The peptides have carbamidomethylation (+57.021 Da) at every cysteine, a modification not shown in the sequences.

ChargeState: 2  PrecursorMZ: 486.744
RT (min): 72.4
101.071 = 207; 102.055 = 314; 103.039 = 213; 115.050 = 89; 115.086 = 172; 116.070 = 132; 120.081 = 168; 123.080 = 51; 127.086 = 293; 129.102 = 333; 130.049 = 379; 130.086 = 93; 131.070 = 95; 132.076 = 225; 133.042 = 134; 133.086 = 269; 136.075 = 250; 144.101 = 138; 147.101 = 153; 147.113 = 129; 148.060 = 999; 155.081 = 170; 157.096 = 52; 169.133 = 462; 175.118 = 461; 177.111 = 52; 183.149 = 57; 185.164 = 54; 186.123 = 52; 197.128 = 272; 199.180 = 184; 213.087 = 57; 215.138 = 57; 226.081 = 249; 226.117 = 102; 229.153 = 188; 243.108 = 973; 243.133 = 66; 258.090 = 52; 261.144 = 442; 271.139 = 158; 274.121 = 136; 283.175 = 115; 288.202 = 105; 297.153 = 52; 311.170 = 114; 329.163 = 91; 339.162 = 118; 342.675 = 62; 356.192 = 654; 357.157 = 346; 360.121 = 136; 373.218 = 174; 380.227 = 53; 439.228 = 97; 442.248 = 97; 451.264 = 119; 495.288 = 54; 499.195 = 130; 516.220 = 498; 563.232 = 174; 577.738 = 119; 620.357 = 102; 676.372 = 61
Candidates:
1. NQLCPVIE - 0.99
Modified residues: only the fixed ones
Backbone bonds with an ion: 5 of 7
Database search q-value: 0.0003
Measured neutral mass: 971.473 Da
Cleavage: one end was not made by the enzyme
Marked peaks: 101.071 = immonium Q, 102.055 = immonium E, 130.049 = y1-H2O, 133.042 = immonium C(cam), 148.060 = y1, 226.081 = b2-NH3, 243.108 = b2, 243.133 = y2-H2O, 261.144 = y2, 339.162 = b3-NH3, 356.192 = b3, 357.157 = int. CPV, 499.195 = b4-NH3, 516.220 = b4

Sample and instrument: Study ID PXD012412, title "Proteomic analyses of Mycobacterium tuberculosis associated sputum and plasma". Organisms in this study: Mycobacterium tuberculosis and Homo sapiens. Sample conditions: extract: FASP tryptic digest. The proteins had been digested by trypsin. Instrument and fragmentation method: Q Exactive, HCD.